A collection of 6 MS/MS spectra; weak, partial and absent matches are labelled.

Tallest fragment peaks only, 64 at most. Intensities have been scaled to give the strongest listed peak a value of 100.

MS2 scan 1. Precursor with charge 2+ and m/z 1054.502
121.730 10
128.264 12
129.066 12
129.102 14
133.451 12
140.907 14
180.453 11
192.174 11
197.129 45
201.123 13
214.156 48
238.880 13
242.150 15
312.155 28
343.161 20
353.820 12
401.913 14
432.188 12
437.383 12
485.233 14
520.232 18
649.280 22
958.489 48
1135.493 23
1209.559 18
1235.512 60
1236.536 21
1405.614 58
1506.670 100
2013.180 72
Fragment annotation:
y4: 520.232
y5: 649.280
y10: 1235.512
y12: 1405.614
y13: 1506.670
b2: 242.150
b3-NH3: 312.155
b5-H2O: 485.233
a2: 214.156
internal LS: 201.123
Peptide call: QLSSSVTGLTNIEEENCQR
Confidence: 0.90
Alternative assignments: n/a

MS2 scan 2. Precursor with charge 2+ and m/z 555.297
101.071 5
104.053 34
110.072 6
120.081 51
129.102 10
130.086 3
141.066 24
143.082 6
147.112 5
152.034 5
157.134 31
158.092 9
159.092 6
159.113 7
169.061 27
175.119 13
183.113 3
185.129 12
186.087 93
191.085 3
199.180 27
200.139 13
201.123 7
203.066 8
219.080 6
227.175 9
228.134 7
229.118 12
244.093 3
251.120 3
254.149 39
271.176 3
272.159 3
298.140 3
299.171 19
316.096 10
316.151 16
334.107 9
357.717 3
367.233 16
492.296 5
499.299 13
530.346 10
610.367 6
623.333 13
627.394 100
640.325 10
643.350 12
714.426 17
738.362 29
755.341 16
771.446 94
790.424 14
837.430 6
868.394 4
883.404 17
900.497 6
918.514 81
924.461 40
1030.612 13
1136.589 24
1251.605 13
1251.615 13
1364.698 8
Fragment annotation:
y1: 175.119
y4: 492.296
y5: 623.333
y6: 738.362
y7: 837.430
y8: 924.461
b2: 185.129
b3: 272.159
y1-NH3: 158.092
b3-H2O: 254.149
a2: 157.134
imm. M: 104.053
imm. F: 120.081
Peptide call: ALSVDMAVFR picked at isotope +1
Confidence: 0.99
Alternative assignments: n/a

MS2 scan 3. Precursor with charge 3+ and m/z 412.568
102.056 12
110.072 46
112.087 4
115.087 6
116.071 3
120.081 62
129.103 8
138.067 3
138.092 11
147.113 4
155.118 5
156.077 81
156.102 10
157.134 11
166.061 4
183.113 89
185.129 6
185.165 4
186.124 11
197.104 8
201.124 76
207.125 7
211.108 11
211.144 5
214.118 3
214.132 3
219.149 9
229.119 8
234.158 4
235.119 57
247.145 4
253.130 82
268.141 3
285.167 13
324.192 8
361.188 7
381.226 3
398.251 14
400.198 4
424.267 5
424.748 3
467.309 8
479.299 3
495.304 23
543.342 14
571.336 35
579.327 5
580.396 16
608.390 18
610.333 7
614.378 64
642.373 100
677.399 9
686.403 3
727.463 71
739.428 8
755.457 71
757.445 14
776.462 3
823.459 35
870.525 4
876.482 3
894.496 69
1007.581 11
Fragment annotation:
y1: 156.077
y2: 253.130
y3: 400.198
y5: 610.333
y7: 823.459
y8: 894.496
y9: 1007.581
b2: 229.119
y1-H2O: 138.067
y2-H2O: 235.119
b2-H2O: 211.108
b3-H2O: 324.192
a1: 102.056
a2: 201.124
internal AGR: 285.167
internal LAGR: 398.251
internal GRPL: 424.267
imm. H: 110.072
imm. R-NH3: 112.087
imm. F: 120.081
Peptide call: EVLAGRPLFPH
Confidence: 0.99
Alternative assignments: n/a

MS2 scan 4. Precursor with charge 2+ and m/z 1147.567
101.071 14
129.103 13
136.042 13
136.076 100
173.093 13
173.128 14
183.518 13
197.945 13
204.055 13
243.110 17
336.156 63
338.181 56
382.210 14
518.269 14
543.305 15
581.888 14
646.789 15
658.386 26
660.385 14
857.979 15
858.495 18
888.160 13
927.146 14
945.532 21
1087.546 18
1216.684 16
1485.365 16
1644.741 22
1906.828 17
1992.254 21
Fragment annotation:
y2: 338.181
y13: 1644.741
b2: 173.093
b3: 336.156
y18-H2O++: 1087.546
b5-H2O: 518.269
imm. Q: 101.071
imm. Y: 136.076
Peptide call: TAYISIQQFTEMNLLSDYR picked at isotope +1
Confidence: 0.50
Alternative assignments: n/a

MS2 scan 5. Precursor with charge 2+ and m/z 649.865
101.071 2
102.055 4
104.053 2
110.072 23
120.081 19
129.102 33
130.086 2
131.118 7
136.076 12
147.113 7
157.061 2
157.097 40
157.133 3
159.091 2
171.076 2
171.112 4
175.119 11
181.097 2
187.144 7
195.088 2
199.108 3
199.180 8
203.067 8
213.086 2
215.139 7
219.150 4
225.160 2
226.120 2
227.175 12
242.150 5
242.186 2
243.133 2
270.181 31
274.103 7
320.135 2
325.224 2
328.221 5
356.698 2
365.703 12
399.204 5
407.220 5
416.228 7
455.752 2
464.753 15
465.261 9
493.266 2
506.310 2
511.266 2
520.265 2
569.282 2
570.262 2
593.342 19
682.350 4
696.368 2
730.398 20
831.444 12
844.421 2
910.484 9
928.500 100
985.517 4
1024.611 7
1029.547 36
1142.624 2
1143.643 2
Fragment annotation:
y1: 175.119
y4: 506.310
y5: 593.342
y6: 730.398
y6++: 365.703
y7: 831.444
y7++: 416.228
y8: 928.500
y8++: 464.753
y9: 1029.547
y10: 1142.624
b1: 157.097
b2: 270.181
y6-H2O++: 356.698
y7-H2O++: 407.220
y8-H2O: 910.484
y8-H2O++: 455.752
a1: 129.102
a2: 242.186
internal TP-CO: 171.112
internal TP-H2O: 181.097
internal LT-CO: 187.144
internal TP: 199.108
internal LT: 215.139
imm. H: 110.072
imm. F: 120.081
Peptide call: (carb)-LLTPTHSFLAR
Confidence: 0.85
Alternative assignments: n/a

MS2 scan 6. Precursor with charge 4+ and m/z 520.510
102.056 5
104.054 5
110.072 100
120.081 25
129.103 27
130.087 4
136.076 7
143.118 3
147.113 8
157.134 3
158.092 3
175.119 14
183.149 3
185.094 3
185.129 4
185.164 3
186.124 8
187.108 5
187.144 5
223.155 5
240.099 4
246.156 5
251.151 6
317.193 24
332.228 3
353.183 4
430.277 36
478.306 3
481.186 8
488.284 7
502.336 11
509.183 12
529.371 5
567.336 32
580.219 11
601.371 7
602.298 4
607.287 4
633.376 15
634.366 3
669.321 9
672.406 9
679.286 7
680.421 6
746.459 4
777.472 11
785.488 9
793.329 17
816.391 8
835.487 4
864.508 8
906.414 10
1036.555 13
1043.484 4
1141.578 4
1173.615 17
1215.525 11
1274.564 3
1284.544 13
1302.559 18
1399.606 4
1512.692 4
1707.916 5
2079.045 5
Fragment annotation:
y1: 175.119
y2: 246.156
y3: 317.193
y4: 430.277
y5: 567.336
y6: 680.421
y7: 777.472
y8: 864.508
y10: 1036.555
y11: 1173.615
y16: 1707.916
b4: 509.183
b5: 580.219
b6: 679.286
b7: 793.329
b8: 906.414
b9: 1043.484
b11: 1215.525
b12: 1302.559
b13: 1399.606
b14: 1512.692
y1-NH3: 158.092
b12-H2O: 1284.544
a4: 481.186
a12: 1274.564
internal IA-CO: 157.134
internal SP: 185.094
internal IA: 185.129
internal LH-CO: 223.155
internal LH: 251.151
imm. H: 110.072
Peptide call: C(pyrocam)DLHAVNIHGDSPLHIAAR
Confidence: 0.70
Alternative assignments: n/a

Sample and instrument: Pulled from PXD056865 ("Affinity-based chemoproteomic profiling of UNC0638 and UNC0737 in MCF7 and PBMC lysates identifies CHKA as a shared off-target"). The analysed material came from Homo sapiens. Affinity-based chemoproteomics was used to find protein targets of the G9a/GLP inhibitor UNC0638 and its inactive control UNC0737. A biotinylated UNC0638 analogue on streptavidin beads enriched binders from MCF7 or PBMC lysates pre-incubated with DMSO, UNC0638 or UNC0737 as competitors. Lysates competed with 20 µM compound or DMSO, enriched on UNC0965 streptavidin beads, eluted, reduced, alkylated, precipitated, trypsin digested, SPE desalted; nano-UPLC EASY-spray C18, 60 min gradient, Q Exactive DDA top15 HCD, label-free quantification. Enzyme used for proteolysis: trypsin. Note that the instrument was Q Exactive. Charge deconvolution was applied to those fragments whose charge was readable.